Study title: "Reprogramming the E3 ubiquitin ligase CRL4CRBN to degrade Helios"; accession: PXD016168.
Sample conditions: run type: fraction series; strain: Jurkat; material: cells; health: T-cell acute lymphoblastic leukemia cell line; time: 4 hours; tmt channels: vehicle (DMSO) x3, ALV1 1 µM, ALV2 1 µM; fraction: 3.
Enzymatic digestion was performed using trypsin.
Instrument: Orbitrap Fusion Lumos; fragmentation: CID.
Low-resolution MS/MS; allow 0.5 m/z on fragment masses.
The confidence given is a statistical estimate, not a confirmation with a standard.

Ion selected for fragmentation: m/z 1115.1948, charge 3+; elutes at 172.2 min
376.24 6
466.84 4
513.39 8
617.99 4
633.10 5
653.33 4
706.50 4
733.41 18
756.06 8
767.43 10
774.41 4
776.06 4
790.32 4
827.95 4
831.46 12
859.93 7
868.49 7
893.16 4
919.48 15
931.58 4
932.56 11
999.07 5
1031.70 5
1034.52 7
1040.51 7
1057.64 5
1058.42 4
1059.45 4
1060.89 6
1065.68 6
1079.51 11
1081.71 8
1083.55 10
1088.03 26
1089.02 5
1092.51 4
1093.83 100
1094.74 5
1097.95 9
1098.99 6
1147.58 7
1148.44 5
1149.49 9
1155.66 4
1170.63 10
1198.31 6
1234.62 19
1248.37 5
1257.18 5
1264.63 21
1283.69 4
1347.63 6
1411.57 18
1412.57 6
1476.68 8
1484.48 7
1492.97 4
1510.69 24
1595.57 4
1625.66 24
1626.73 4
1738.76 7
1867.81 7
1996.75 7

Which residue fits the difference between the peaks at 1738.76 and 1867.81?
Measured gap 129.05 versus residue mass 129.04: a match to glutamate (E).

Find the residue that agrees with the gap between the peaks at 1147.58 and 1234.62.
Between the peaks lies a gap of 87.04, matching serine (S), for which the residue mass is 87.03.

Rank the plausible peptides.
[TMT6plex]-ENFLGEDDDFVDLEELSSQTGGGM[Oxidation]HK[TMT6plex]
Match confidence: near certain
Not ruled out: n/a

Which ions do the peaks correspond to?
1625.66: b12+
1510.69: b11+
1264.63: b9+
1234.62: y10+
733.41: b4+
1411.57: b10+
919.48: b6+
831.46: y6+
932.56: y7+
1097.95: y18++
1149.49: b8+
513.39: y2+
1476.68: y12+
859.93: y14++
1147.58: y9+
1867.81: b14+
1996.75: b15+
1738.76: b13+
1034.52: b7+
1040.51: y17++
376.24: y1+
1412.57: b10+ 13C
1347.63: y11+
999.07: b15++
1257.18: b20++
1031.70: y17-H2O++
1148.44: y9+ 13C
1155.66: y19++
790.32: b5+
774.41: y5+
1626.73: b12+ 13C
617.99: y10++
466.84: y7++

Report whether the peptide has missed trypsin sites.
No site was missed.

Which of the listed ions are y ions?
y1, y2, y5, y6, y7, y9, y10, y11, y12, y14, y17, y18 and y19.

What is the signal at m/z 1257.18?
The ion b20++ gives the peak at m/z 1257.18; it corresponds to the first 20 residues (ENFLGEDDDFVDLEELSSQT), charge 2+.